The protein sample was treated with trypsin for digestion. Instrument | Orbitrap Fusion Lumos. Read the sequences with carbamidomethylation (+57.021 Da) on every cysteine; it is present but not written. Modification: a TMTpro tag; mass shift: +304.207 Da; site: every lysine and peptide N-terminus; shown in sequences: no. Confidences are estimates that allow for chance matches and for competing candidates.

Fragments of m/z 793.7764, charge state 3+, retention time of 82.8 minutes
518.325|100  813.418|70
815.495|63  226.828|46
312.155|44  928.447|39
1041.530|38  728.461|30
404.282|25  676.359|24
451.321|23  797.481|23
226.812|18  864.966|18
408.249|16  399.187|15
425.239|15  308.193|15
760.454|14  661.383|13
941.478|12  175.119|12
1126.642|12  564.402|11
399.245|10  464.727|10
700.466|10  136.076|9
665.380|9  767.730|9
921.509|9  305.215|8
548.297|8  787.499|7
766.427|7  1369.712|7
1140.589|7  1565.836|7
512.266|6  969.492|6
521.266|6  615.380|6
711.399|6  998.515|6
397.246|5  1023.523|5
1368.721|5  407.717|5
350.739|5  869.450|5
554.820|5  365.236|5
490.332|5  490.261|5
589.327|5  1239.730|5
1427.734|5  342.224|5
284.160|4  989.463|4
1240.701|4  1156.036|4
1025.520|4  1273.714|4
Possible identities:
1. VNPLSPVDLVIDHSVTVDR | 0.99
Modified residues: only the fixed ones
Elemental formula: C99[13C]7H176N26[15N]2O33
Error: -2.4 ppm
Bond coverage: 15 of 18
Measured neutral mass: 2378.307 Da
Order taken from the database: P6-V7, T16-D18
Annotated peaks: 175.119 [y1], 284.160 [int(SPV)], 305.215 [whole tag], 312.155 [int(PVD)], 397.246 [int(LSPV)], 399.187 [int(SPVD)], 404.282 [b1], 425.239 [int(PVDL)], 464.727 [y8 2+], 490.261 [y4], 490.332 [a2], 512.266 [y9-H2O 2+], 518.325 [b2], 521.266 [y9 2+], 589.327 [y5], 615.380 [b3], 676.359 [y6], 700.466 [a4], 728.461 [b4], 787.499 [a5], 797.481 [b5-H2O], 813.418 [y7], 815.495 [b5], 928.447 [y8], 1023.523 [y9-H2O], 1041.530 [y9], 1126.642 [b8], 1140.589 [y10], 1239.730 [b9], 1368.721 [y12]